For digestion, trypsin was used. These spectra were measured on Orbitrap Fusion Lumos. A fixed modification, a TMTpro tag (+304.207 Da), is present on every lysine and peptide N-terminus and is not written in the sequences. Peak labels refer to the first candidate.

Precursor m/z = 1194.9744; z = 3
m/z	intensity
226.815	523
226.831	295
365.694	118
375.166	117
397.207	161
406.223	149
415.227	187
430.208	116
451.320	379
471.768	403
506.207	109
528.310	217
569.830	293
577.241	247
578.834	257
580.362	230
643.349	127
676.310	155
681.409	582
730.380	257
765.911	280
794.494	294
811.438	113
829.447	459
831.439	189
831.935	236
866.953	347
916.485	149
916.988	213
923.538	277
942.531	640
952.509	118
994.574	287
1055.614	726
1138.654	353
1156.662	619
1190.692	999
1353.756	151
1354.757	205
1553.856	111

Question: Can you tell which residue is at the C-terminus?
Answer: The residue is lysine (K).

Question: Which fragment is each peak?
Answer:
- 451.320: y1
- 580.362: y2
- 681.409: y3
- 794.494: y4
- 923.538: y5
- 994.574: y6
- 1190.692: y8
- 1353.756: y9
- 643.349: b3
- 730.380: b4
- 365.694: b4²⁺
- 829.447: b5
- 415.227: b5²⁺
- 942.531: b6
- 471.768: b6²⁺
- 1055.614: b7
- 528.310: b7²⁺
- 1156.662: b8
- 578.834: b8²⁺
- 765.911: b12²⁺
- 831.439: b13²⁺
- 866.953: b14²⁺
- 916.485: b15²⁺
- 811.438: b5-H2O
- 406.223: b5-H2O²⁺
- 1138.654: b8-H2O
- 569.830: b8-H2O²⁺
- 375.166: int(PGYG)
- 397.207: int(PVAE)
- 506.207: int(PGYGM)
- 577.241: int(PGYGMA)
- 831.935: b13²⁺ isotope
- 916.988: b15²⁺ isotope
- 1354.757: y9 isotope

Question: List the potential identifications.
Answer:
  NSHSVIITPGYGMAVAQAQYPVAEITEK, high

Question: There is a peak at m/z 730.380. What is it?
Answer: m/z 730.380 is b4: the first 4 residues (NSHS), charge 1+.

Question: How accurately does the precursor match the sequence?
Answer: The calculated m/z comes out at 1194.9756, for an error of -1.0 ppm.